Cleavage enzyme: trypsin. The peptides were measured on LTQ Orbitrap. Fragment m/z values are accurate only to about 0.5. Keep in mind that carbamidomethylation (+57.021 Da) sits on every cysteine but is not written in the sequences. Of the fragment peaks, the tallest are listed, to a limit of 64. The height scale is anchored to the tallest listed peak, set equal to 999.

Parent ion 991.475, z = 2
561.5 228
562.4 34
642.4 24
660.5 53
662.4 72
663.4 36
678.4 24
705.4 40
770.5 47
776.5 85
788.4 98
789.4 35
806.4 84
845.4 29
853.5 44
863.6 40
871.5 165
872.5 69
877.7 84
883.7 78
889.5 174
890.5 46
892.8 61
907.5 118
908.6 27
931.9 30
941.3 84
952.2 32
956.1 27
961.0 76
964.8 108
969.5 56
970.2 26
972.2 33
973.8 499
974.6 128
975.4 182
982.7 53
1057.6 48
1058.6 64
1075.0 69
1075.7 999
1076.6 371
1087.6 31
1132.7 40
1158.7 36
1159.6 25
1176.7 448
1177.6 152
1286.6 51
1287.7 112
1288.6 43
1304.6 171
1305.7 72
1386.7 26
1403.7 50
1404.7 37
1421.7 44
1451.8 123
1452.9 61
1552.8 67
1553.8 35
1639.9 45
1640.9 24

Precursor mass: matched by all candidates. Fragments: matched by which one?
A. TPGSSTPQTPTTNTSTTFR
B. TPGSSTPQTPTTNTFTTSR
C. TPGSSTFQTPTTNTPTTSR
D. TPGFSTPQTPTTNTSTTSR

Selected: C, TPGSSTFQTPTTNTPTTSR. b and y ions matched in the spectrum: 7 for A, 7 for B, 17 for C and 3 for D.

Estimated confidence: 0.99
Ions assigned:
561.5,y5+
562.4,y5+ iso1
660.5,b7-H2O+
662.4,y6+
663.4,y6+ iso1
678.4,b7+
776.5,y7+
788.4,b8-H2O+
806.4,b8+
877.7,y8+
889.5,b9-H2O+
907.5,b9+
908.6,b9+ iso1
941.3,y18++
982.7,parent-H2O++
1057.6,y10-H2O+
1058.6,y10-NH3+
1075.7,y10+
1076.6,y10+ iso1
1087.6,b11-H2O+
1158.7,y11-H2O+
1159.6,y11-H2O+ iso1
1176.7,y11+
1177.6,y11+ iso1
1287.7,y12-NH3+
1288.6,y12-NH3+ iso1
1304.6,y12+
1305.7,y12+ iso1
1403.7,b14-H2O+
1421.7,b14+
1451.8,y13+
1452.9,y13+ iso1
1552.8,y14+
1553.8,y14+ iso1
1639.9,y15+
1640.9,y15+ iso1